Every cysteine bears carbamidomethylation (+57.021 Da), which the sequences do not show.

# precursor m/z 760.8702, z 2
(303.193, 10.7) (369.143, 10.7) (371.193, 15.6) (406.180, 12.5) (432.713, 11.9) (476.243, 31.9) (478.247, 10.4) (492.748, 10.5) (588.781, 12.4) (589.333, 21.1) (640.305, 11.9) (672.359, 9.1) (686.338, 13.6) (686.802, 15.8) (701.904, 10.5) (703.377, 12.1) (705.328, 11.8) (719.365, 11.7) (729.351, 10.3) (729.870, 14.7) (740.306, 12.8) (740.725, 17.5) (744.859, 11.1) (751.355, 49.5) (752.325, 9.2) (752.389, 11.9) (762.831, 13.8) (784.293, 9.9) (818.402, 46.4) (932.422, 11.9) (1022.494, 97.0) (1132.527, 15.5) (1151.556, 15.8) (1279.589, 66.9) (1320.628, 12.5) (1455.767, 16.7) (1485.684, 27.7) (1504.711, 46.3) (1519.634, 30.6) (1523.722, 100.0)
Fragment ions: y4 (476.24); y5 (589.33); y6 (703.38); y7 (818.40); y9 (1022.49); y11 (1279.59); y11++ (640.31); b3 (371.19); b8 (932.42); y10-H2O (1132.53)
Sequence: LQEQGFDNINQSK (confidence 0.99)
Modifications: none | Formula: C64H101N19O24 | Monoisotopic mass: 1519.7267 Da | Precursor error: -0.6 ppm | Explained intensity: 37% | Cleavages seen: 7 of 12 | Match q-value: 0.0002 | From protein: Arginine repressor (argR, P0A6D1) | Residues: 33-45 | Taxon: Escherichia coli | Order not shown by the fragments: L1-Q2, G5-F6, N10-K13

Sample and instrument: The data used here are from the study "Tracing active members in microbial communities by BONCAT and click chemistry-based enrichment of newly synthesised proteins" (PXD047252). Species listed for the study: Saccharomyces cerevisiae and Escherichia coli str. K-12 substr. W3110. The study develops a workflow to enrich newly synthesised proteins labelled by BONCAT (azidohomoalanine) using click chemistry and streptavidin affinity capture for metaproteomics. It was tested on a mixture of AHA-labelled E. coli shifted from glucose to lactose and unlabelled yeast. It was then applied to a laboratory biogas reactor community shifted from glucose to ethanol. The sample: extract: newly synthesised protein eluate (amino acid-blocked streptavidin beads). The proteins had been digested by trypsin. Mass spectrometer used: Bruker Daltonics timsTOF series.